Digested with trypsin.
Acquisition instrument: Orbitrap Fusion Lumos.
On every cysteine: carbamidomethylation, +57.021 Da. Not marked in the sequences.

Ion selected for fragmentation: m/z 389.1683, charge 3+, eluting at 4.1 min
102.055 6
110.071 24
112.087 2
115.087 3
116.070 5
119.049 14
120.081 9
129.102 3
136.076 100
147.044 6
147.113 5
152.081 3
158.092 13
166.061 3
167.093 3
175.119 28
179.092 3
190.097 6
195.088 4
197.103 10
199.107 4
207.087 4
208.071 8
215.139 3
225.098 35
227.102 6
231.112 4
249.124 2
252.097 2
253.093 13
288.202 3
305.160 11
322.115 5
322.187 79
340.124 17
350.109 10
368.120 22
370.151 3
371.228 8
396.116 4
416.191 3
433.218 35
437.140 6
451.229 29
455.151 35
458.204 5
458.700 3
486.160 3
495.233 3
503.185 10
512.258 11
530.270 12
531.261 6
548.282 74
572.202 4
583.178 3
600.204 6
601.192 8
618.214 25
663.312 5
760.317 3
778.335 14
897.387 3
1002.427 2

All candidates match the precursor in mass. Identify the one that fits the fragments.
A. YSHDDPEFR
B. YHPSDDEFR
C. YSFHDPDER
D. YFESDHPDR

A fits best. Compare the matched b and y ions: 11 for A, 4 for B, 3 for C and 2 for D.

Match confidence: firm, 99%
Fragment ions: imm. E 102.055, imm. H 110.071, imm. R-NH3 112.087, imm. F 120.081, imm. Y 136.076, y1-NH3 158.092, y1 175.119, SH-CO internal 197.103, PE-CO internal 199.107, SH-H2O internal 207.087, SH internal 225.098, PE internal 227.102, b4^2+ 252.097, HD internal 253.093, y2-NH3 305.160, SHD-H2O internal 322.115, y2 322.187, SHD internal 340.124, HDD internal 368.120, b3-H2O 370.151, y3-H2O 433.218, y3 451.229, SHDD internal 455.151, y7^2+ 458.204, b4 503.185, y4-H2O 530.270, y4-NH3 531.261, y4 548.282, b5-H2O 600.204, b5 618.214, y5 663.312, y6 778.335, y7-H2O 897.387, y8 1002.427